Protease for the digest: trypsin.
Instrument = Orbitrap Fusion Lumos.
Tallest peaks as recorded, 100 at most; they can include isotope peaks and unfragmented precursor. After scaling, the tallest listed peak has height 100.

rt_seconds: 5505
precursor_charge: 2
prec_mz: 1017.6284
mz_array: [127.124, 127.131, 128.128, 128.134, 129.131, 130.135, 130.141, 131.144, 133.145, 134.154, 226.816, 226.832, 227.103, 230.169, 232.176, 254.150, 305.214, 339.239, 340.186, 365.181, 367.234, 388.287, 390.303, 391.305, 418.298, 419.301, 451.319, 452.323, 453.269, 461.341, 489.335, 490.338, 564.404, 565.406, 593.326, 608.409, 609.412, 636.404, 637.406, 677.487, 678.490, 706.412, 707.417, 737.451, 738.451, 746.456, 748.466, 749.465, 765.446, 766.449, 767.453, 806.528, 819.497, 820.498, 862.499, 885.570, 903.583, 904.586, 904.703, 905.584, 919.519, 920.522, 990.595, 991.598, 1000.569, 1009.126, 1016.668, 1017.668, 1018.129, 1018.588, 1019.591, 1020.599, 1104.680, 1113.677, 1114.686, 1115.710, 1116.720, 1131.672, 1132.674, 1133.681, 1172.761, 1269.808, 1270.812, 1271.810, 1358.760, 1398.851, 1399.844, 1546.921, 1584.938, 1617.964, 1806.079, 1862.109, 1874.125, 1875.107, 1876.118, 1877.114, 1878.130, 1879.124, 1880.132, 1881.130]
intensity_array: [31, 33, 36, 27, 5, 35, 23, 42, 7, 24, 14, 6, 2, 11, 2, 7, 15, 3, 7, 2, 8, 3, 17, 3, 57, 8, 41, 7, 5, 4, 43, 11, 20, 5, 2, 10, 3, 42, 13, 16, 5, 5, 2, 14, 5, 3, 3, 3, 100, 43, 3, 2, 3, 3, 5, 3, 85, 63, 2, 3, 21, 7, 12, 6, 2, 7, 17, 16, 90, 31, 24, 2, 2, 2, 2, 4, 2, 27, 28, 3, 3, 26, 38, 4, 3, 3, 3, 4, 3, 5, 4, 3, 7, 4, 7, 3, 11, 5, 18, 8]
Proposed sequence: (tmtpro)-LAFEPGVIPELLK(tmtpro)
Chance of being right: 99%
Modified residues: a TMTpro tag on the N-terminus and a TMTpro tag on K13 | Monoisotopic mass: 2033.2422 Da | Error: +0.0 ppm | Explained intensity: 75% | Backbone bonds with an ion: 11 of 12 | Neutral mass: 2033.242 Da
Matched peaks: 127.12 -> reporter ion, 127.13 -> reporter ion, 128.13 -> reporter ion, 128.13 -> reporter ion, 129.13 -> reporter ion, 130.14 -> reporter ion, 130.14 -> reporter ion, 131.14 -> reporter ion, 133.15 -> reporter ion, 134.15 -> reporter ion, 227.10 -> internal EP, 254.15 -> internal PGV, 305.21 -> tag ion, 340.19 -> internal IPE, 367.23 -> internal PGVI, 390.30 -> a1, 391.31 -> a1 M+1, 418.30 -> b1, 419.30 -> b1 M+1, 451.32 -> y1, 452.32 -> y1 M+1, 453.27 -> internal IPEL, 461.34 -> a2, 489.34 -> b2, 490.34 -> b2 M+1, 564.40 -> y2, 565.41 -> y2 M+1, 593.33 -> internal PGVIPE, 608.41 -> a3, 609.41 -> a3 M+1, 636.40 -> b3, 637.41 -> b3 M+1, 677.49 -> y3, 678.49 -> y3 M+1, 737.45 -> a4, 738.45 -> a4 M+1, 765.45 -> b4, 766.45 -> b4 M+1, 767.45 -> b4 M+2, 806.53 -> y4, 862.50 -> b5, 885.57 -> y5-H2O, 903.58 -> y5, 904.59 -> y5 M+1, 905.58 -> y5 M+2, 919.52 -> b6, 920.52 -> b6 M+1, 1000.57 -> b7-H2O, 1131.67 -> b8, 1132.67 -> b8 M+1, 1133.68 -> b8 M+2, 1172.76 -> y8, 1269.81 -> y9, 1270.81 -> y9 M+1, 1271.81 -> y9 M+2, 1398.85 -> y10, 1399.84 -> y10 M+1